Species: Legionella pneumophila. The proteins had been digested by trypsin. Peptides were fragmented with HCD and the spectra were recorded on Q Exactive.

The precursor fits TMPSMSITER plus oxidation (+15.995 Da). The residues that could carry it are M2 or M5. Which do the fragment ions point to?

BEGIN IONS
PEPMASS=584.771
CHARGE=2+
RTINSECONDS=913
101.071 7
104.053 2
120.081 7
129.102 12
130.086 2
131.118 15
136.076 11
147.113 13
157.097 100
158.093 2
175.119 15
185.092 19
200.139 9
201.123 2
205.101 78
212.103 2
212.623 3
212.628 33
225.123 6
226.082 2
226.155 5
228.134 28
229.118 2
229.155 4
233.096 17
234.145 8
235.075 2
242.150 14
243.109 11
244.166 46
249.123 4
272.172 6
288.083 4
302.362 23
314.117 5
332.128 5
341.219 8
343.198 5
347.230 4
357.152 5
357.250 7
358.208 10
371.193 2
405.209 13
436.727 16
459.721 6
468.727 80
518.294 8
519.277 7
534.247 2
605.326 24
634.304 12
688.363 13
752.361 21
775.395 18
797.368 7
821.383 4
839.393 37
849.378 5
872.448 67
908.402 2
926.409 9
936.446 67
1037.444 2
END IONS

The modification is located at M5, i.e. TMPSM[Oxidation]SITER. The site that agrees with y8^2 at 468.727, y7 at 839.393 and y8 at 936.446 is M5 and not M2.

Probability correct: 0.99
Ion assignments: 104.053 Imm-M, 158.093 y1-NH3, 175.119 y1, 205.101 a2, 233.096 b2, 314.117 internal-PSM[Oxidation]-H2O, 332.128 internal-PSM[Oxidation], 405.209 y3, 436.727 y8-CH4SO^2, 459.721 y8-H2O^2, 468.727 y8^2, 518.294 y4, 534.247 y9^2, 605.326 y5, 688.363 y6-CH4SO, 752.361 y6, 775.395 y7-CH4SO, 821.383 y7-H2O, 839.393 y7, 872.448 y8-CH4SO, 936.446 y8